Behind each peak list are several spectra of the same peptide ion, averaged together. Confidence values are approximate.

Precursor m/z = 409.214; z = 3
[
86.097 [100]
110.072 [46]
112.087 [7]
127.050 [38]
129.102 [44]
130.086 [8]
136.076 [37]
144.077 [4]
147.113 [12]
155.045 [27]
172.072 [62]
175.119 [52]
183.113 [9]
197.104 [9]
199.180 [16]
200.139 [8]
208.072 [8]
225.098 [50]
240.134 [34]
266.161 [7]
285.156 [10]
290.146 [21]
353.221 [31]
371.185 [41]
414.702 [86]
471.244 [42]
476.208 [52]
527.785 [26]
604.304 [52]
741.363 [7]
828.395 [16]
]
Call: GNLISHKGEDR
Match probability: 99%
Alternatives: none in contention
Modified residues: none | Formula: C50H84N18O18 | Calculated mass: 1224.6211 Da | Intensity explained: 74% | Bond coverage: 8 of 10 | Protein: Uncharacterized protein YdeI (ydeI, P31130) | Residues: 68-78 | Order not fixed by the main ion series: G1-N2, G8-E9
Peak labels:
* 86.097 = L/I immonium
* 110.072 = H immonium
* 112.087 = R-NH3 immonium
* 144.077 = a2
* 155.045 = b2-NH3
* 172.072 = b2
* 175.119 = y1
* 197.104 = internal SH-CO
* 225.098 = internal SH
* 266.161 = internal HK
* 285.156 = b3
* 290.146 = y2
* 371.185 = y6^2
* 414.702 = y7^2
* 471.244 = y8^2
* 476.208 = y4
* 527.785 = y9^2
* 604.304 = y5
* 741.363 = y6
* 828.395 = y7

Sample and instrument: This sample is of Escherichia coli origin. Frag. method: HCD.